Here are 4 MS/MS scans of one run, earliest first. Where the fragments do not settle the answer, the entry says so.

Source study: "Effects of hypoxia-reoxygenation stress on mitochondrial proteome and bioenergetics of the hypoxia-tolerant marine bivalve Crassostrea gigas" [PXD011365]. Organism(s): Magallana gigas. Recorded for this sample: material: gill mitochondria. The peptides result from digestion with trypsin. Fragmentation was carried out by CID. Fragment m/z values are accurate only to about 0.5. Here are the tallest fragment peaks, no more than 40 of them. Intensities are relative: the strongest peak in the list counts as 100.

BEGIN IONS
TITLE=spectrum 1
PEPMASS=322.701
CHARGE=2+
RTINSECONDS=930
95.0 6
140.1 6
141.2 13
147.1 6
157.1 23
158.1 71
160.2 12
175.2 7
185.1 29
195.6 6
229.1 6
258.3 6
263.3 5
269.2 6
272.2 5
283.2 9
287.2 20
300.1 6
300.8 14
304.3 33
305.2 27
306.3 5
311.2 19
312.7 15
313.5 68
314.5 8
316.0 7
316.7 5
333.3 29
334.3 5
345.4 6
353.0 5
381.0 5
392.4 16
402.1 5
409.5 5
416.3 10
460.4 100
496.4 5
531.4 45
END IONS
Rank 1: no reliable match

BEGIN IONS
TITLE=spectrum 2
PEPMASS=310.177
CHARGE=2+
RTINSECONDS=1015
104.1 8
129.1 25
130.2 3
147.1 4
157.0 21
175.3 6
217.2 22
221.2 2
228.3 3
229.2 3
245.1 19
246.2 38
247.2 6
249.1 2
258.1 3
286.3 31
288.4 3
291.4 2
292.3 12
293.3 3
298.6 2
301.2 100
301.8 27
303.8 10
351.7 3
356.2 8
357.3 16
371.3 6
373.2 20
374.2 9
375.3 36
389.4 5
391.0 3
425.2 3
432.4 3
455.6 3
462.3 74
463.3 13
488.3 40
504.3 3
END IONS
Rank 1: not identified

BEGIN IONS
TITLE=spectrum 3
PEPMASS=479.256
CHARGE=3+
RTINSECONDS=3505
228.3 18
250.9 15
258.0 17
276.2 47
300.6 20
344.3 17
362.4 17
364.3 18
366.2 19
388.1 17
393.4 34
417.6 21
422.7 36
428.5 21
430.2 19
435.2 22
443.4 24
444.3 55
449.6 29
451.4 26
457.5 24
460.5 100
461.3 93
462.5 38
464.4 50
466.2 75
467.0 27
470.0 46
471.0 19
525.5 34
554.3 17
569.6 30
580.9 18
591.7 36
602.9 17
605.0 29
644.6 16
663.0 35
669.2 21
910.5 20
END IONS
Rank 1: no confident match

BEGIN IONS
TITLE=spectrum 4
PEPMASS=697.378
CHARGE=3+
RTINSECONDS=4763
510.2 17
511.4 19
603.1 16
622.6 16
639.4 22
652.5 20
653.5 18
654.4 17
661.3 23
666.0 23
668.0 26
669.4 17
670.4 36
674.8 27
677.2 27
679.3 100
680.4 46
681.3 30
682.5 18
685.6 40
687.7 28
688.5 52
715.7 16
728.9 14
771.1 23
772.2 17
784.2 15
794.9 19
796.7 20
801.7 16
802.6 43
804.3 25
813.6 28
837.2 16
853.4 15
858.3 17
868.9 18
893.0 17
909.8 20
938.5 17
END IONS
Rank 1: unidentified